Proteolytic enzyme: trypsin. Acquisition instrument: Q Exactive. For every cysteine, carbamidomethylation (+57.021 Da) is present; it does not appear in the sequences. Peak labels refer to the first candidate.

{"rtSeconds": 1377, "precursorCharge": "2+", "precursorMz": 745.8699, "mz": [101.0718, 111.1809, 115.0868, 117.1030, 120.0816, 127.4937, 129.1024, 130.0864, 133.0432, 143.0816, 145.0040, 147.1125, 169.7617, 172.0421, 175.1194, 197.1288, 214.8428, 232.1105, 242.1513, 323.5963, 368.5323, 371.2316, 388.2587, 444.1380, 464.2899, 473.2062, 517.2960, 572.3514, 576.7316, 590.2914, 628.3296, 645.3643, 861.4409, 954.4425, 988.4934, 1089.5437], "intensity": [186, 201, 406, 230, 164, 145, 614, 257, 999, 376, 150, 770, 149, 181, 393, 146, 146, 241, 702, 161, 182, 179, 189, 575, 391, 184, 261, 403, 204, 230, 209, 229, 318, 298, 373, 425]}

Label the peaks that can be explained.
y1 (147.1125); y3 (388.2587); y4 (517.2960); y5 (645.3643); y8 (988.4934); y9 (1089.5437); b2 (143.0816); b3 (242.1513); y1-H2O (129.1024); y1-NH3 (130.0864); y3-NH3 (371.2316); y5-NH3 (628.3296); a2 (115.0868); Q immonium (101.0718); C(cam) immonium (133.0432)

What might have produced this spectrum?
AAVCTQNTQEQIK
Assignment confidence: 99%

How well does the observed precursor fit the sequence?
That is an error of +3.9 ppm, since the calculated m/z is 745.8670.

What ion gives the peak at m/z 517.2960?
The annotation at m/z 517.2960 is y4, which stands for the last 4 residues (EQIK), charge 1+.

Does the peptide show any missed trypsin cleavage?
Missed cleavages: none.

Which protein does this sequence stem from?
chorismate mutase (HMPREF9195_00161, A0AA87TG23, Treponema medium), residues 12 to 24.